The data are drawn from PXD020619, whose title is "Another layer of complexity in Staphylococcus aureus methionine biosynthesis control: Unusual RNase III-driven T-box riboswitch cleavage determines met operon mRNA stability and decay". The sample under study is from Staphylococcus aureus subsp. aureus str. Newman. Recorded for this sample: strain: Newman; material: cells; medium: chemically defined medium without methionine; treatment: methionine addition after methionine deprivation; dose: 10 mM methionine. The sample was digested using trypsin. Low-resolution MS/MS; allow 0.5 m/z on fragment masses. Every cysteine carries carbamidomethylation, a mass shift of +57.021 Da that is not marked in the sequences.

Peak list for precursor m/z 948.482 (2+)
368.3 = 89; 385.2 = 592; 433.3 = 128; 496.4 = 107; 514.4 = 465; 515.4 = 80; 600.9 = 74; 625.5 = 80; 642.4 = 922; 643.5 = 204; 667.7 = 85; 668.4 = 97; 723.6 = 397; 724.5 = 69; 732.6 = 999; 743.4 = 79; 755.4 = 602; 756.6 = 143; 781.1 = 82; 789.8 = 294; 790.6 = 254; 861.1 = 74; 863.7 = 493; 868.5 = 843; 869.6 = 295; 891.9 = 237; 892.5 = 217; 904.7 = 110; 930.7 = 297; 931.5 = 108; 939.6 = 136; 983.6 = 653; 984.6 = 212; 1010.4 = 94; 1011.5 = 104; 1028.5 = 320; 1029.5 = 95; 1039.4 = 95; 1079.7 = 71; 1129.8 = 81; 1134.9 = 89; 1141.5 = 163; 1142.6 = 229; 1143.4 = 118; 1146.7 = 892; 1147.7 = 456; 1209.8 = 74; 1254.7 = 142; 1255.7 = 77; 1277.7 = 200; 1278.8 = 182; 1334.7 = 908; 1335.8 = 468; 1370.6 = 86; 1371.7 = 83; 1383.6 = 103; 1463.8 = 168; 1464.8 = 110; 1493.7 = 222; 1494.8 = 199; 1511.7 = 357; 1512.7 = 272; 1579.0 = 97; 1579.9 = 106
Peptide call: LGFDEGMYDLIKEPLR (confidence 99%)
PTMs: none
Monoisotopic mass: 1894.9499 Da
Intensity explained: 78%
Backbone bonds with an ion: 12 of 15
From protein: NAD-specific glutamate dehydrogenase (gluD, Q99VD0)
Organism: Staphylococcus aureus
Labelled peaks: 732.6 -> y12++, 642.4 -> y5, 1334.7 -> y11, 1146.7 -> y9, 868.5 -> y7, 983.6 -> y8, 755.4 -> y6, 385.2 -> y3, 863.7 -> y14++, 1335.8 -> y11 13C, 514.4 -> y4, 1147.7 -> y9 13C, 1511.7 -> b13, 1028.5 -> b9, 869.6 -> y7 13C, 1512.7 -> b13 13C, 891.9 -> y15++, 1493.7 -> b13-H2O, 984.6 -> y8 13C, 643.5 -> y5 13C, 1277.7 -> y10, 1494.8 -> b13-H2O 13C, 1278.8 -> y10 13C, 1463.8 -> y12, 1141.5 -> b10, 756.6 -> y6 13C, 1254.7 -> b11, 939.6 -> precursor-H2O++, 433.3 -> b4, 1464.8 -> y12 13C, 1029.5 -> b9 13C, 1010.4 -> b9-H2O, 368.3 -> y3-NH3, 781.1 -> y13-H2O++, 625.5 -> y5-NH3, 515.4 -> y4 13C, 1255.7 -> b11 13C